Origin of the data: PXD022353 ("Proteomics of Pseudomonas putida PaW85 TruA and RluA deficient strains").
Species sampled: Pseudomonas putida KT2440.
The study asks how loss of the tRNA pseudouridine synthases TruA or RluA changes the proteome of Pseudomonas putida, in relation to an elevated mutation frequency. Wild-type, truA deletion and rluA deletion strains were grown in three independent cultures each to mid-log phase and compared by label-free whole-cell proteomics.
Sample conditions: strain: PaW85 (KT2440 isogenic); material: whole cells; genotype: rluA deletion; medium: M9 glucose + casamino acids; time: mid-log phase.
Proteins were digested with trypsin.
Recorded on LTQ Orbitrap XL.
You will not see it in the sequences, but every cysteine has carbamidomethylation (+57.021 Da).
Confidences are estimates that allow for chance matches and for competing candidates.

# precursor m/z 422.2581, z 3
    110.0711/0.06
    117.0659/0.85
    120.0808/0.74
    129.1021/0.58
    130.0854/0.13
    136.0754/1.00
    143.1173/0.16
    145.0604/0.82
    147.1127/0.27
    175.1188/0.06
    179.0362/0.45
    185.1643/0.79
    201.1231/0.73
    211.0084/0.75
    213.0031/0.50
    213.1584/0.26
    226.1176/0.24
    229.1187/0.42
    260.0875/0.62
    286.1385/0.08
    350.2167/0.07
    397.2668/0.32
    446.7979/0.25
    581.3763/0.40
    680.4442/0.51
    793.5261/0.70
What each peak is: {"147.1127": "y1", "581.3763": "y5", "680.4442": "y6", "793.5261": "y7", "397.2668": "y7^2+", "446.7979": "y8^2+", "145.0604": "b2", "260.0875": "b3", "129.1021": "y1-H2O", "130.0854": "y1-NH3", "117.0659": "a2", "185.1643": "internal LV-CO", "201.1231": "internal DL-CO", "213.1584": "internal LV", "229.1187": "internal DL", "286.1385": "internal GDL", "350.2167": "internal LVH", "110.0711": "immonium H"}
Interpretation: SGDLVLVHLALK
Confidence in the match: 99%
Modified residues: none
Calculated mass: 1263.7551 Da
Mass error: -2.1 ppm
Backbone bonds with an ion: 7 of 11
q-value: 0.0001
Order taken from the database: S1-G2, H8-L11